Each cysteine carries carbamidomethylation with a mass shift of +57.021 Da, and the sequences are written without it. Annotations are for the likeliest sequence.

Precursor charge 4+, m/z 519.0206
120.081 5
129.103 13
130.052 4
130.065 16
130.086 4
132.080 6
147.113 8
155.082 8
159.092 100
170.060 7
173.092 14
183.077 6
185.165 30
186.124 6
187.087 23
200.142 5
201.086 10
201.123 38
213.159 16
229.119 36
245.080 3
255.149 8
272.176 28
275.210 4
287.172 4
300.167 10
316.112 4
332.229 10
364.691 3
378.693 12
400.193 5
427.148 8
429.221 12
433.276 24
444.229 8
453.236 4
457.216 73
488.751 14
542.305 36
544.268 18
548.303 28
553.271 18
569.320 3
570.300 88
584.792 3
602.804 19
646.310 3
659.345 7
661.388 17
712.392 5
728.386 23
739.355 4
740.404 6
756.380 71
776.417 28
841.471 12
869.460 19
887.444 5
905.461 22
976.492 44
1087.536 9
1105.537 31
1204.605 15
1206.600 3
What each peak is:
- 147.113: y1 +K
- 275.210: y2 +K
- 332.229: y3 +G
- 433.276: y4 +T
- 548.303: y5 +D
- 661.388: y6 +I
- 776.417: y7 +D
- 905.461: y8 +E
- 453.236: y8^2+
- 976.492: y9 +A
- 488.751: y9^2+
- 1105.537: y10 +E
- 553.271: y10^2+
- 1204.605: y11 +V
- 602.804: y11^2+
- 659.345: y12^2+ +I
- 400.193: b3 +REN
- 457.216: b4 +G
- 570.300: b5 +L
- 756.380: b6 +W
- 378.693: b6^2+
- 869.460: b7 +I
- 129.103: y1-H2O
- 130.086: y1-NH3
- 887.444: y8-H2O
- 444.229: y8-H2O^2+
- 1087.536: y10-H2O
- 544.268: y10-H2O^2+
- 739.355: b6-NH3
- 429.221: a4
- 542.305: a5
- 728.386: a6
- 841.471: a7
- 173.092: int(EA-CO)
- 183.077: int(EA-H2O)
- 185.165: int(IV-CO)
- 186.124: int(GK)
- 201.086: int(EA)
- 201.123: int(VE-CO)
- 213.159: int(IV)
- 229.119: int(VE)
- 287.172: int(TGK)
- 316.112: int(AED)
- 159.092: imm(W)
Possible identities:
* RENGLWIVEAEDIDTGKK | 0.99
Modifications: none
Molecular formula: C90H145N25O31
Monoisotopic mass: 2072.0538 Da
Explained intensity: 86%
Backbone bonds with an ion: 15 of 17
Protein: Aerobic glycerol-3-phosphate dehydrogenase (glpD, P13035)
Residues: 177-194
Protein's organism: Escherichia coli
Observed mass: 2072.053 Da
Residues whose order the peaks leave open: R1-N3

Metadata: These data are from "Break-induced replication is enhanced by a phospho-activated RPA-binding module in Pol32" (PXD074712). The study covers Escherichia coli and Saccharomyces cerevisiae. Conditions of this sample: material: recombinant Trx-Pol32 RBM (aa 248-264) fusion protein expressed in E. coli; treatment: in vitro kinase reaction with TAP-tagged Cdc5. Digested with trypsin. For these measurements the instrument was Orbitrap Exploris 480 and fragmentation was done by HCD.